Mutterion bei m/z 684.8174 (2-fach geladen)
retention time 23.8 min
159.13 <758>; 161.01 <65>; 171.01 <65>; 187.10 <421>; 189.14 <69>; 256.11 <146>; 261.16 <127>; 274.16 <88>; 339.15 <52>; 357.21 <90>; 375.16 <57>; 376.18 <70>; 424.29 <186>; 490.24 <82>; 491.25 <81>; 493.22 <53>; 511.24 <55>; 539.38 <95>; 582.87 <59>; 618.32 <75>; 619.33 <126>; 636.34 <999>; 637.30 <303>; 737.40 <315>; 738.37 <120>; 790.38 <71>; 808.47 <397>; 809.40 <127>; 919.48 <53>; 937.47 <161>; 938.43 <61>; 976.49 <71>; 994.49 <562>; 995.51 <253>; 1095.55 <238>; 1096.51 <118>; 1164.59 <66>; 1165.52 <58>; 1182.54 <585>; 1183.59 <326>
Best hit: SVSTGEATPDYNK, high
PTMs: none; Calculated monoisotopic mass: 1367.6205 Da; Precursor error: -0.2 ppm; Intensity explained: 92%; Bonds covered: 10 of 12; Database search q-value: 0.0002
Marked peaks:
159.13,a2
187.10,b2
256.11,b3-H2O
261.16,y2
274.16,b3
357.21,b4-H2O
375.16,b4
424.29,y3
539.38,y4
582.87,y11-H2O(2+)
618.32,y5-H2O
619.33,y5-NH3
636.34,y5
637.30,y5 isotope
737.40,y6
738.37,y6 isotope
790.38,y7-H2O
808.47,y7
809.40,y7 isotope
919.48,y8-H2O
937.47,y8
938.43,y8 isotope
976.49,y9-H2O
994.49,y9
995.51,y9 isotope
1095.55,y10
1096.51,y10 isotope
1164.59,y11-H2O
1182.54,y11
1183.59,y11 isotope

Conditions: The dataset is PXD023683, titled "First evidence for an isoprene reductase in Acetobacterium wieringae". The sample: organism: enrichment culture (Acetobacterium wieringae and Comamonas sp.); material: cells; medium: H2/bicarbonate minimal medium; treatment: no isoprene; time: 10 days. Digestion protease: trypsin. Acquisition: HCD on Orbitrap Fusion Lumos. MS2 resolution: low (0.5 m/z tolerance).